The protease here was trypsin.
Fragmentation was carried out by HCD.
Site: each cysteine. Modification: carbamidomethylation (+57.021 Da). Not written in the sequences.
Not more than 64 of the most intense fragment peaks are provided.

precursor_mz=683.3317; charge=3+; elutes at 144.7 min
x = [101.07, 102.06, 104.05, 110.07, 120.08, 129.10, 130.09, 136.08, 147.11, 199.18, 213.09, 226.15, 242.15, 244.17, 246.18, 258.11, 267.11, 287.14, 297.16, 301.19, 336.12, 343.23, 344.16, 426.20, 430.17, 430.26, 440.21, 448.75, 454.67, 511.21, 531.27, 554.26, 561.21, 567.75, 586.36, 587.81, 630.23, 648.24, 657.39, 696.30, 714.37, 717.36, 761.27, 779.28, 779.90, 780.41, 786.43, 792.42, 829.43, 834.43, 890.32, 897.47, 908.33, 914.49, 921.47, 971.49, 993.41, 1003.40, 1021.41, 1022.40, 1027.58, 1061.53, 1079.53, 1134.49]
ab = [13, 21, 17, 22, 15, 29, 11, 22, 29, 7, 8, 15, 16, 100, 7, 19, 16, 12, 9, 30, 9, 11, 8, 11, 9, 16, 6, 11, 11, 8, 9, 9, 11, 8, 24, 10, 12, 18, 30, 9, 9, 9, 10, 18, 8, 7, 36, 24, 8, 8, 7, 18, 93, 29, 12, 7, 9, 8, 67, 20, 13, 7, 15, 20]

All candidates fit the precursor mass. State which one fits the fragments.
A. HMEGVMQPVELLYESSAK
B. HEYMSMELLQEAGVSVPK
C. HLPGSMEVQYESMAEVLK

Chosen: B (HEYMSMELLQEAGVSVPK). In terms of matched b and y ions, the counts are 1 for A, 21 for B and 1 for C.

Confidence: secure
Peak assignments: immonium Q (101.07), immonium E (102.06), immonium M (104.05), immonium H (110.07), y1-H2O (129.10), y1-NH3 (130.09), immonium Y (136.08), y1 (147.11), y2-H2O (226.15), internal LQ (242.15), y2 (244.17), internal QE (258.11), b2 (267.11), y3 (343.23), b3 (430.17), y4 (430.26), y9-H2O^2 (448.75), b7^2 (454.67), b8^2 (511.21), b4 (561.21), b9^2 (567.75), y6 (586.36), b5-H2O (630.23), b5 (648.24), y7 (657.39), b11^2 (696.30), b6-H2O (761.27), b6 (779.28), y8 (786.43), b7-H2O (890.32), y9-NH3 (897.47), b7 (908.33), y9 (914.49), a8 (993.41), b8-H2O (1003.40), b8 (1021.41), y10 (1027.58), b9 (1134.49)